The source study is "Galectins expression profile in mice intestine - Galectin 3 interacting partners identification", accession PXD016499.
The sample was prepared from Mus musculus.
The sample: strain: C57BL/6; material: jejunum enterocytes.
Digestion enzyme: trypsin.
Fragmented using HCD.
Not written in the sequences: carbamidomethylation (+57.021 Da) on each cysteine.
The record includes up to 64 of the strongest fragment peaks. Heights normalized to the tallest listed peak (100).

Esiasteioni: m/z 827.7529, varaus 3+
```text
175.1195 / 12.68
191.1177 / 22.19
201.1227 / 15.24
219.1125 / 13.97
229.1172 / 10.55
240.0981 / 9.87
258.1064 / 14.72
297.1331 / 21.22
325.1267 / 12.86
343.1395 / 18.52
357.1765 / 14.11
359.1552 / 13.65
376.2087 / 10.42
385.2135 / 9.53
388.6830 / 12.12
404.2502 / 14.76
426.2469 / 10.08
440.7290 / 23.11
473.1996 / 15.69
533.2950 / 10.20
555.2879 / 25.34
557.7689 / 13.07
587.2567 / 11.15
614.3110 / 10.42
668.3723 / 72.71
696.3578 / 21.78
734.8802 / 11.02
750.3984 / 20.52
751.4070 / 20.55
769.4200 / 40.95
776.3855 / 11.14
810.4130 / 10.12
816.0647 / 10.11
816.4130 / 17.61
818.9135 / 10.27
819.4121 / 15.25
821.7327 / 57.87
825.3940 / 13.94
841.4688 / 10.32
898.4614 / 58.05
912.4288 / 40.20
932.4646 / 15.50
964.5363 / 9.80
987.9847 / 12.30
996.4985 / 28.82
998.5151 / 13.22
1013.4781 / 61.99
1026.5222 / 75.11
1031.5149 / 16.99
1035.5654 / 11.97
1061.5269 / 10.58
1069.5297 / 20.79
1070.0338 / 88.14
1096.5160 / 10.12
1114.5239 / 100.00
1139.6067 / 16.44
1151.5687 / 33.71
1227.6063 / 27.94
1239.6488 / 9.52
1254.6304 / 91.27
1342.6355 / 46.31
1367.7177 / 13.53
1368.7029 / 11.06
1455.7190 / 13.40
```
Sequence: [+27.9949]-RIQEITEQLDITTSEYEKEK [likely]
Precursor neutral mass: 2480.237 Da
Labelled peaks: y3 404.2502, y4 533.2950, y5 696.3578, y6 825.3940, y7 912.4288, y8 1013.4781, y9 1114.5239, y9++ 557.7689, y10 1227.6063, y10++ 614.3110, y11 1342.6355, y12 1455.7190, b3 426.2469, b4 555.2879, b5 668.3723, b6 769.4200, b6++ 385.2135, b7 898.4614, b8 1026.5222, b9 1139.6067, b10 1254.6304, b11 1367.7177, b12++ 734.8802, y9-H2O 1096.5160, b6-H2O 751.4070, b6-H2O++ 376.2087, b7-H2O++ 440.7290, internal-LD-CO 201.1227, internal-LD 229.1172, internal-QE-H2O 240.0981, internal-QE 258.1064, internal-QLD 357.1765, internal-TEQ 359.1552